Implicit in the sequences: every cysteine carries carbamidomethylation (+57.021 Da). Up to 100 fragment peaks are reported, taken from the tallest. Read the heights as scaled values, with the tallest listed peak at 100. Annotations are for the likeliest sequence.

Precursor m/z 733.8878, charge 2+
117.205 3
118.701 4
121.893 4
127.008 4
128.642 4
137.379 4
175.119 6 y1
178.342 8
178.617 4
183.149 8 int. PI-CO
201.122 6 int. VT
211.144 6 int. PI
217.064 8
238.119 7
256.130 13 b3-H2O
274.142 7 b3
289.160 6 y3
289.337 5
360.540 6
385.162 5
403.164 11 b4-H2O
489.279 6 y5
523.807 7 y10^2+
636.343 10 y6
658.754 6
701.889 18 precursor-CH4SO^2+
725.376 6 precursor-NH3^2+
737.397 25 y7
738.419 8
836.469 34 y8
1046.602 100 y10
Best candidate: VSSM(ox)PIVTFSIGGR (prob. 99%)
Modifications: oxidation on M4
Chemical formula: C64H107N17O20S
Monoisotopic mass: 1465.7599 Da
Mass error: +0.8 ppm
Backbone bonds with an ion: 8 of 13
Residues the ladder does not order: V1-S3, P5-I6, S10-I11

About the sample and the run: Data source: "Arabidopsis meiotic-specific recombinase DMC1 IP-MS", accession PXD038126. Sample: Arabidopsis thaliana. Sample conditions: treatment: anti-FLAG immunoprecipitation. The proteins were cleaved with trypsin. Fragmentation: HCD; instrument: Orbitrap Fusion Lumos.